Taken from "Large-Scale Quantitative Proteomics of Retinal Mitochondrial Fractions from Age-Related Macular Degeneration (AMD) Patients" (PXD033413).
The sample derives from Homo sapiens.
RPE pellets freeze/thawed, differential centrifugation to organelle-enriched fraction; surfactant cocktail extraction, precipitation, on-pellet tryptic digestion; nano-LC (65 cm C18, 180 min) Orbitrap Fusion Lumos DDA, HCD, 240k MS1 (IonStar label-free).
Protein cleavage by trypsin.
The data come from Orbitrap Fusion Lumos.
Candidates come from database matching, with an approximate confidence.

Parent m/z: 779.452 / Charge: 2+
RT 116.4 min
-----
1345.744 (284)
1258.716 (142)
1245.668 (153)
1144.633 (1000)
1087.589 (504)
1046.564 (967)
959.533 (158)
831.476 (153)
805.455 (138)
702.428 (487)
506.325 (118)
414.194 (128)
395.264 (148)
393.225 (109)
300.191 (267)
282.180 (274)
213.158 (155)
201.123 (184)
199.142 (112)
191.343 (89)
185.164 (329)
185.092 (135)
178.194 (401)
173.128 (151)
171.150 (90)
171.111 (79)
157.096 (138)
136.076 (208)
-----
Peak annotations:
| m/z | ion |
|---|---|
| 393.225 | y(3) |
| 702.428 | y(6) |
| 831.476 | y(7) |
| 959.533 | y(8) |
| 1046.564 | y(9) |
| 1258.716 | y(11) |
| 1345.744 | y(12) |
| 213.158 | b(2) |
| 300.191 | b(3) |
| 282.180 | b(3)-H2O |
| 395.264 | b(4)-H2O |
| 185.164 | a(2) |
| 173.128 | int(IS-CO) |
| 201.123 | int(IS) |
Assignment: VISLVSQEPVLFAR
Confidence: secure
Chemical formula: C72H120N18O20
Calculated monoisotopic mass: 1556.8926 Da
Bonds covered: 7 of 13
From protein: ABC-type oligopeptide transporter ABCB9 (ABCB9, Q9NP78)
Residues: 581-594